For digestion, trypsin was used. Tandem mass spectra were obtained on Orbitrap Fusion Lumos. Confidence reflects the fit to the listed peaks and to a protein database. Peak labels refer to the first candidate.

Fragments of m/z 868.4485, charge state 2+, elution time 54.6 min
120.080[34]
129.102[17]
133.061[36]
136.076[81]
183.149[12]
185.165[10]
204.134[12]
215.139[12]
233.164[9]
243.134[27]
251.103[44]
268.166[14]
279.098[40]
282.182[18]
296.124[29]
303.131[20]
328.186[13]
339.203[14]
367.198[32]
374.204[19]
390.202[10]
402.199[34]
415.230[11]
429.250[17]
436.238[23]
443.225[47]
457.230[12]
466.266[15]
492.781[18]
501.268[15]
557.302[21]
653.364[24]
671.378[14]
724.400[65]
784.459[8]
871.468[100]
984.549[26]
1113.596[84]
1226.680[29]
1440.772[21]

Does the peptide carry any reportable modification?
No, none.

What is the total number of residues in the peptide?
A total of 16 residues.

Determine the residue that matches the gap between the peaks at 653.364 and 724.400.
Spacing 71.036 -> alanine (A), residue mass 71.037.

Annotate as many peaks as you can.
871.468 is b9+ | 1113.596 is b11+ | 136.076 is imm. Y | 724.400 is b8+ | 443.225 is b5+ | 279.098 is y2-NH3+ | 133.061 is y1+ | 120.080 is imm. F | 296.124 is y2+ | 1226.680 is b12+ | 243.134 is IE internal | 984.549 is b10+ | 653.364 is b7+ | 436.238 is b9++ | 1440.772 is b14+ | 557.302 is b11++ | 282.182 is API internal | 492.781 is b10++ | 429.250 is PIAF internal | 671.378 is PIAFIE internal | 328.186 is LVD internal | 457.230 is ELVD internal | 215.139 is IE-CO internal | 415.230 is a5+ | 390.202 is FIE internal

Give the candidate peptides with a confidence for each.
{"KGDAAPIAFIELVDYN": "high"}

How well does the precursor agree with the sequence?
Since the calculated m/z is 868.4487, the error works out to -0.2 ppm.

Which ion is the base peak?
m/z 871.468 corresponds to b9+, i.e. the first 9 residues (KGDAAPIAF), charge 1+.

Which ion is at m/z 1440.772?
m/z 1440.772, ion b14+, the first 14 residues (KGDAAPIAFIELVD), charge 1+.

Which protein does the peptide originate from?
Large ribosomal subunit protein bL17 (rplQ, A0A2D3L617), residues 104 to 119.